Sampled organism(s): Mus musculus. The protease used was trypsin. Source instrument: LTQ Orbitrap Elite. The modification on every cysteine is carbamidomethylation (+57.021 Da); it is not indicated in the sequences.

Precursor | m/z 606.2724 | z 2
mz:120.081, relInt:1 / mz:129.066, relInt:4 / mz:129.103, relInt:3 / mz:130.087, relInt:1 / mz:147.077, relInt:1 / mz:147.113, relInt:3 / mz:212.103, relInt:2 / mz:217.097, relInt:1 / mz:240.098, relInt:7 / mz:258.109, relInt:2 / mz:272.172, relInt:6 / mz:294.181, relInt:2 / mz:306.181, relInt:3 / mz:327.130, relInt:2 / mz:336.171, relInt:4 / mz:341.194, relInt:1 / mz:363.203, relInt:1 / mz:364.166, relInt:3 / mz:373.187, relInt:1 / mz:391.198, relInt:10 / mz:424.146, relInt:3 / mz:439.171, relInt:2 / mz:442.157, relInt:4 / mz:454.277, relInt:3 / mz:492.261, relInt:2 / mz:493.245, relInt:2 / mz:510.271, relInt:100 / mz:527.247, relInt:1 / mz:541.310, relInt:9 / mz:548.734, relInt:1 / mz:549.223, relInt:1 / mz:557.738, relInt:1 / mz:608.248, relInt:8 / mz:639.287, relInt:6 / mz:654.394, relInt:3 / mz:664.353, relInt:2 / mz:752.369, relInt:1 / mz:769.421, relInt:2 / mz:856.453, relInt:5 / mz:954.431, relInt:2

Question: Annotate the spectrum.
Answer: y2 +PR at 272.172 | y3 +S(+79.97) at 439.171 | y5 +SI at 639.287 | y6 +I at 752.369 | y8 +SD at 954.431 | b2 +EQ at 258.109 | y3-98 at 341.194 | y4-98 at 454.277 | y5-98 at 541.310 | y6-98 at 654.394 | y7-98 at 769.421 | y8-98 at 856.453 | b2-18 at 240.098 | b3-18 at 327.130 | b4-18 at 442.157

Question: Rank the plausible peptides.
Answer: EQSDISIS(+79.97)PR (99%)

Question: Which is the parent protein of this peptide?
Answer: Arginine/serine-rich coiled-coil protein 2 (Rsrc2, S4R2L4), residues 25 to 34.